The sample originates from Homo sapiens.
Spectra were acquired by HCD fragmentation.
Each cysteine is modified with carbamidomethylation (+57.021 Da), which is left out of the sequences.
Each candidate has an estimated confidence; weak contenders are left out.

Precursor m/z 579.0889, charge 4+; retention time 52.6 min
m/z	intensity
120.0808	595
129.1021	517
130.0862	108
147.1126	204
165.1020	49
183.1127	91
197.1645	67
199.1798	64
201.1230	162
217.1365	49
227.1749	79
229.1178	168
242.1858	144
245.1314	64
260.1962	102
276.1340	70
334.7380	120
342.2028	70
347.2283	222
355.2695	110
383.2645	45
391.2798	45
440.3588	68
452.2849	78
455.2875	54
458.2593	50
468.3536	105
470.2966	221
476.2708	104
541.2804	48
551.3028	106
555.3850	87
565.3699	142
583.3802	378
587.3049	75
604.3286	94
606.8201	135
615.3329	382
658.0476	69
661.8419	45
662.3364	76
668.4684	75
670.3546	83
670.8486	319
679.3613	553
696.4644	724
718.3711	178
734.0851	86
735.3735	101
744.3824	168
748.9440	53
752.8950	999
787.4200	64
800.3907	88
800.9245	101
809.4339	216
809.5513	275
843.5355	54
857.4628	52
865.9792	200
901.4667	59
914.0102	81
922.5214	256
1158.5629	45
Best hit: LDLKLIIFQQRQVNQESLK [near certain, 99%]
Molecular formula: C104H177N29O30; Precursor mass error: +2.1 ppm; Explained intensity: 88%; Backbone bonds with an ion: 17 of 18; From protein: Interferon epsilon (IFNE, Q86WN2); Measured neutral mass: 2312.326 Da; Order taken from the database: R11-Q12
Explained peaks:
y1 147.1126
y2 260.1962
y3 347.2283
y4 476.2708
y5 604.3286
y6 718.3711
y9++ 551.3028
y10++ 615.3329
y11++ 679.3613
y12++ 752.8950
y13++ 809.4339
y14++ 865.9792
y15++ 922.5214
y16+++ 658.0476
y18+++ 734.0851
b2 229.1178
b3 342.2028
b4 470.2966
b5 583.3802
b6 696.4644
b7 809.5513
b12++ 748.9440
y1-H2O 129.1021
y1-NH3 130.0862
y2-H2O 242.1858
y4-H2O 458.2593
y5-NH3 587.3049
y10-NH3++ 606.8201
y11-H2O++ 670.3546
y11-NH3++ 670.8486
y12-NH3++ 744.3824
y13-NH3++ 800.9245
y14-NH3++ 857.4628
y15-NH3++ 914.0102
b4-H2O 452.2849
b5-H2O 565.3699
a2 201.1230
a5 555.3850
a6 668.4684
LI-CO internal 199.1798
LI internal 227.1749
FQ internal 276.1340
LKL internal 355.2695
LKLI internal 468.3536
QQRQ internal 541.2804
imm(F) 120.0808